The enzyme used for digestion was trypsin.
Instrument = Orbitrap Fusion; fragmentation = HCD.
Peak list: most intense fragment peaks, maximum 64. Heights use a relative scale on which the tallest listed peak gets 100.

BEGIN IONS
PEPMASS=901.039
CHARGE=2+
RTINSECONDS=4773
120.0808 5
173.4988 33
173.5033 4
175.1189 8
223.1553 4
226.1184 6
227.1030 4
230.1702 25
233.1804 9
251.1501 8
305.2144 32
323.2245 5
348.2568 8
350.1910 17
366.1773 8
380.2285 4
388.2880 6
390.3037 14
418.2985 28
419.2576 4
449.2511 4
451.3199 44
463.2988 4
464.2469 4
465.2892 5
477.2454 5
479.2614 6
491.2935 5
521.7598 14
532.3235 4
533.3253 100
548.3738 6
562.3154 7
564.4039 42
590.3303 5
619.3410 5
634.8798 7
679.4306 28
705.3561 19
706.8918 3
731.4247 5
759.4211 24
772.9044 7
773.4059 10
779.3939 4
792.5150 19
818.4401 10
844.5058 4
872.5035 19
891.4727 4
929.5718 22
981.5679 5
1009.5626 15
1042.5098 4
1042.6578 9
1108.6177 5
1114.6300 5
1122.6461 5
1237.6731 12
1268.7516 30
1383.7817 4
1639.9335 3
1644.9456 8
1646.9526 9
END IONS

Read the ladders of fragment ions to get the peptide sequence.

Charge 2+ and m/z 901.039 put the neutral mass of the precursor at 1800.063 Da.

Take water plus a proton (19.018) as the start and read the y series from the C-terminus:
y1 451.3199: +432.3021 = K(+304.21)
y2 564.4039: +113.0840 = L/I
y3 679.4306: +115.0267 = D
y4 792.5150: +113.0844 = L/I
y5 929.5718: +137.0568 = H
y6 1042.6578: +113.0860 = L/I
y8 1268.7516: +226.0938 = perhaps E + P (order unknown)
y9 1383.7817: +115.0301 = D
The whole peptide (MH+) lies 417.29 above the last y ion, matching L/I with the terminal +304.21

b ions, from the N-terminus, starting at a proton (1.007):
b1 418.2985: +417.2912 = L/I with the terminal +304.21
b2 533.3253: +115.0268 = D
b4 759.4211: +226.0958 = perhaps E + P (order unknown)
b5 872.5035: +113.0824 = L/I
b6 1009.5626: +137.0591 = H
b7 1122.6461: +113.0835 = L/I
b8 1237.6731: +115.0270 = D
Interval from the last b ion to the full peptide (MH+ less H2O): 545.39 = perhaps K(+304.21) + L/I (order unknown)

The steps fix [+304.2071]-LD[226.0958 Da]LHLDLK[+304.2071], where a mass stands for residues that they leave open. Any L could be I.

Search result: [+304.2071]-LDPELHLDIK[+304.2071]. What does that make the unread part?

PE accounts for the 226.0958 gap (calc. 226.095).
Calculated mass 1800.064 Da; observed 1800.063 Da.

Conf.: 0.99
Identified fragments: 451.3199 -> y1; 564.4039 -> y2; 679.4306 -> y3; 792.5150 -> y4; 929.5718 -> y5; 465.2892 -> y5²⁺; 1042.6578 -> y6; 1268.7516 -> y8; 634.8798 -> y8²⁺; 1383.7817 -> y9; 418.2985 -> b1; 533.3253 -> b2; 759.4211 -> b4; 872.5035 -> b5; 1009.5626 -> b6; 1122.6461 -> b7; 1237.6731 -> b8; 619.3410 -> b8²⁺; 390.3037 -> a1; 731.4247 -> a4; 844.5058 -> a5; 981.5679 -> a6; 223.1553 -> int LH-CO; 227.1030 -> int PE; 251.1501 -> int LH; 366.1773 -> int HLD; 477.2454 -> int PELH; 479.2614 -> int LHLD; 590.3303 -> int PELHL; 705.3561 -> int PELHLD; 305.2144 -> whole tag